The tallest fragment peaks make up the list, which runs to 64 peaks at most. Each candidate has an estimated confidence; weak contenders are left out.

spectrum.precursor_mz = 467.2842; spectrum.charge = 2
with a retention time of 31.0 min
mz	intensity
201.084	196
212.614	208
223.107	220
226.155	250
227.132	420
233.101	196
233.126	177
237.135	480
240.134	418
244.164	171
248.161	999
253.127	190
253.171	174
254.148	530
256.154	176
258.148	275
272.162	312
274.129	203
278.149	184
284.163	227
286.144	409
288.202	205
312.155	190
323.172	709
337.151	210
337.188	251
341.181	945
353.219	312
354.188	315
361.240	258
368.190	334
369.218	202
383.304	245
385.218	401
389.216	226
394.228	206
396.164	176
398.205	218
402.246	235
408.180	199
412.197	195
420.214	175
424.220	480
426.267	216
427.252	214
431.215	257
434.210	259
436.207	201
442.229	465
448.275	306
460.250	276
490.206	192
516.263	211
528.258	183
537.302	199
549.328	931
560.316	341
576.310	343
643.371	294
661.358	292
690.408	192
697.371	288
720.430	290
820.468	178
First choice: LTGLTTVTK
Estimated probability: 0.65
Alternatives: LTGLTSITK 0.05; other 0.30
The fragments do not clearly separate these candidates.
Peak labels, assuming the first:
ion	m/z
y2 +TK	248.16
y4 +TV	448.28
y5 +T	549.33
y8 +TGL	820.47
b3 +LTG	272.16
b3-H2O	254.15
a3	244.16

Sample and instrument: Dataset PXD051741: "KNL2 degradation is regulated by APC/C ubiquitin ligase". Organism of origin: Arabidopsis thaliana. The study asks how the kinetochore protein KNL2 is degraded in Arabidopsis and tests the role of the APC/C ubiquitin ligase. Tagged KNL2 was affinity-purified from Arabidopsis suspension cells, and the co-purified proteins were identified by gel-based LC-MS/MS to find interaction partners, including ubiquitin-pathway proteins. Conditions of this sample: extract: IgG bead affinity purification, in-gel tryptic digest. Enzyme: trypsin. The experiment used maXis as its mass spectrometer.